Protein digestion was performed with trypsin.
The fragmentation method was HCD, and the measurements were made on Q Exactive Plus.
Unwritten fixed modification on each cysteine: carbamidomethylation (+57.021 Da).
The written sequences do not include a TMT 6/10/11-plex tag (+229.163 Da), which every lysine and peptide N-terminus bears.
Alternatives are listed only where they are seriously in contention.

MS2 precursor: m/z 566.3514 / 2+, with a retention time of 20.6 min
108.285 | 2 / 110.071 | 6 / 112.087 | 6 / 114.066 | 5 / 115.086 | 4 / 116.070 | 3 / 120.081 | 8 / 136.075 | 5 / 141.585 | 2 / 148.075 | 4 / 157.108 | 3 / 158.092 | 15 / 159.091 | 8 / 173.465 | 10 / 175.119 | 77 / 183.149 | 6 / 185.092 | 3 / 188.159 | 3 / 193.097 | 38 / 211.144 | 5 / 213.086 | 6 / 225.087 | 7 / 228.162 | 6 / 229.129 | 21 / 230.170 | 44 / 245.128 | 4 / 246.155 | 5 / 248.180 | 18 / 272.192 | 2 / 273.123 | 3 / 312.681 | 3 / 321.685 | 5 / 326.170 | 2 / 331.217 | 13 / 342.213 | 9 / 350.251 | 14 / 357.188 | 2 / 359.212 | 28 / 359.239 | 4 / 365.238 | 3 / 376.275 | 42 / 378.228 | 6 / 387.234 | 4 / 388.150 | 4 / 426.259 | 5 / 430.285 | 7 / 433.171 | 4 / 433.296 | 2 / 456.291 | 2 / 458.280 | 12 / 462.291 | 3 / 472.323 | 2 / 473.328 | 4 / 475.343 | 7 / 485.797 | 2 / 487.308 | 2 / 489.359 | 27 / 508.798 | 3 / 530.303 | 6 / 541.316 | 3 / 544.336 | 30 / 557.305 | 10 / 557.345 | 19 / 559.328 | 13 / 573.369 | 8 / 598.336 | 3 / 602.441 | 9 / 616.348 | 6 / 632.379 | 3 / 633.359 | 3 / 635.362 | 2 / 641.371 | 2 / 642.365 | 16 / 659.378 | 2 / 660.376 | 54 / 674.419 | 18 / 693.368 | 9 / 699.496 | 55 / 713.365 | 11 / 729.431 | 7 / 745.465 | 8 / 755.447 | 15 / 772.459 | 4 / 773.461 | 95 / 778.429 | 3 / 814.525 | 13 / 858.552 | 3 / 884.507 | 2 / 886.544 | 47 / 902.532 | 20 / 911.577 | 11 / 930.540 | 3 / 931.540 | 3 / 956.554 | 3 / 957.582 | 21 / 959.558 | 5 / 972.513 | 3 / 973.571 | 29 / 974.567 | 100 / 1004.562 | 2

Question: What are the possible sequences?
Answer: EVTTLLAR (0.99)

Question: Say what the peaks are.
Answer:
- 175.119: y1
- 246.155: y2
- 359.239: y3
- 472.323: y4
- 573.369: y5
- 674.419: y6
- 359.212: b1
- 458.280: b2
- 559.328: b3
- 660.376: b4
- 773.461: b5
- 886.544: b6
- 957.582: b7
- 157.108: y1-H2O
- 158.092: y1-NH3
- 229.129: y2-NH3
- 342.213: y3-NH3
- 541.316: b3-H2O
- 642.365: b4-H2O
- 755.447: b5-H2O
- 331.217: a1
- 430.285: a2
- 632.379: a4
- 745.465: a5
- 858.552: a6
- 557.345: prec-H2O++
- 112.087: Imm-R-NH3
- 230.170: intact tag